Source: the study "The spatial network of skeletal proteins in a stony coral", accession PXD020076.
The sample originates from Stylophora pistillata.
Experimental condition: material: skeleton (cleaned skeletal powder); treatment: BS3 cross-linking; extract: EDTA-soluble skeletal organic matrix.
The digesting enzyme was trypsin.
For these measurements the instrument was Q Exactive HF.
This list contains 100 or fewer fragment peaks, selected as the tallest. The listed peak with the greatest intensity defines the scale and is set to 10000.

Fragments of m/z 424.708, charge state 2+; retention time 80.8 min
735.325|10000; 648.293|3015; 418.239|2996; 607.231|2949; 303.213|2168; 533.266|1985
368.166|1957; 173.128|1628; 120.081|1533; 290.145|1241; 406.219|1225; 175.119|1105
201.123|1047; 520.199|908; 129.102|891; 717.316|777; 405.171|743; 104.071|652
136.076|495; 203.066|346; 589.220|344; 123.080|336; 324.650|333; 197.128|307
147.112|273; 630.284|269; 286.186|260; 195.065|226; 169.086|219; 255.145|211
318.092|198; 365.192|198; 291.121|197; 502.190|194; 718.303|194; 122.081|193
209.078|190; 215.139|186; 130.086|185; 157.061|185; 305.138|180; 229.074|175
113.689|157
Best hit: ISDDDRK
Match probability: 0.99
Calculated monoisotopic mass: 847.4036 Da; Share of listed intensity explained: 67%; Cleavages seen: 6 of 6; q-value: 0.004; Stretches of unproven order: none
Assigned peaks:
147.112 y1+
303.213 y2+
418.239 y3+
533.266 y4+
648.293 y5+
324.650 y5++
735.325 y6+
368.166 y6++
201.123 b2+
129.102 y1-H2O+
130.086 y1-NH3+
286.186 y2-NH3+
630.284 y5-H2O+
717.316 y6-H2O+
718.303 y6-NH3+
173.128 a2+
203.066 SD internal
318.092 SDD internal
502.190 DDDR internal